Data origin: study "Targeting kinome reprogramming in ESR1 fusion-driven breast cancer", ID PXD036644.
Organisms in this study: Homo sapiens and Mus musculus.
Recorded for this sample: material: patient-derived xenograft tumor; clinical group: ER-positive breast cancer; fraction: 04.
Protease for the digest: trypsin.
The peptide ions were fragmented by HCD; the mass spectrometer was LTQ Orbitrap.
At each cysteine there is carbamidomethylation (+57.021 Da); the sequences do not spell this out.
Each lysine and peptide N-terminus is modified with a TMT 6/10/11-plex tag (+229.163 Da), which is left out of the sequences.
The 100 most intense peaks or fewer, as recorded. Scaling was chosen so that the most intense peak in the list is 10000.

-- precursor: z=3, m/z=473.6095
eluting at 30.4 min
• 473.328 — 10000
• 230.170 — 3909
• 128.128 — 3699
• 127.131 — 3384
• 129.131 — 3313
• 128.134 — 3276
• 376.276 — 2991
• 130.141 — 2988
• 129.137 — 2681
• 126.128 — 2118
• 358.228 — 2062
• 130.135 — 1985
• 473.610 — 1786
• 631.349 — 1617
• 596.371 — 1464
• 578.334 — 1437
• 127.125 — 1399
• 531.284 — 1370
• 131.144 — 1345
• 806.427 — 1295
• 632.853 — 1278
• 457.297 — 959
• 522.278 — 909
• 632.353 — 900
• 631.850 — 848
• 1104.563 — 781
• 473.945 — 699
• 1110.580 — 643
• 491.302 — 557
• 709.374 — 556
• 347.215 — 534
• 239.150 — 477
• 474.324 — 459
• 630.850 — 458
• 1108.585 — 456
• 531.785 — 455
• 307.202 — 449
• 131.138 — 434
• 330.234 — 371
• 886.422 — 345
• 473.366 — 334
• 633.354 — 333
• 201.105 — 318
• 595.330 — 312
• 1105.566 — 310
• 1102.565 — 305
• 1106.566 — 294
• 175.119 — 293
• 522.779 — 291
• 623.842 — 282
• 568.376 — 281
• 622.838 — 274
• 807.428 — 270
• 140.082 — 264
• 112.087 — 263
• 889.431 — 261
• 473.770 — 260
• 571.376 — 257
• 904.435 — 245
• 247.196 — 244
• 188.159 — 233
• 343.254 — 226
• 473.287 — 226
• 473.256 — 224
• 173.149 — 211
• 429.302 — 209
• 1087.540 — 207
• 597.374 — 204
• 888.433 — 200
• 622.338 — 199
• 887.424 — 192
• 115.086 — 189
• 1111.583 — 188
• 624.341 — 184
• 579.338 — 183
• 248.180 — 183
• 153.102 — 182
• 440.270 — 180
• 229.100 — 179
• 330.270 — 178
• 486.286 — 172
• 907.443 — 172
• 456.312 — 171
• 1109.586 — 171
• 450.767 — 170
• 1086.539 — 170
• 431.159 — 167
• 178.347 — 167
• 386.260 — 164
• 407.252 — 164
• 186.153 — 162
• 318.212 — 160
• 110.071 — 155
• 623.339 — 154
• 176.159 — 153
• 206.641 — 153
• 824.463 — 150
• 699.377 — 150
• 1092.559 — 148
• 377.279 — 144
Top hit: QVRPMSDK (99%)
Chemical formula: C55[13C]8H109N15[15N]2O17S
Calculated mass: 1417.8117 Da
Mass error: -3.5 ppm
Explained intensity: 61%
Order not shown by the fragments: none
Identified fragments: 112.087 imm. R-NH3 | 126.128 tag reporter | 127.125 tag reporter | 127.131 tag reporter | 128.128 tag reporter | 128.134 tag reporter | 129.131 tag reporter | 129.137 tag reporter | 130.135 tag reporter | 130.141 tag reporter | 131.138 tag reporter | 131.144 tag reporter | 230.170 tag ion | 307.202 b3++ | 330.234 a1 | 347.215 b4-NH3++ | 358.228 b1 | 376.276 y1 | 377.279 y1 isotope | 429.302 a2 | 431.159 int. PMSD | 440.270 b2-NH3 | 457.297 b2 | 473.610 precursor+++ | 473.945 precursor+++ isotope | 491.302 y2 | 522.278 b7++ | 522.779 b7++ isotope | 578.334 y3 | 579.338 y3 isotope | 596.371 b3-NH3 | 597.374 b3-NH3 isotope | 709.374 y4 | 806.427 y5 | 807.428 y5 isotope | 824.463 b5-NH3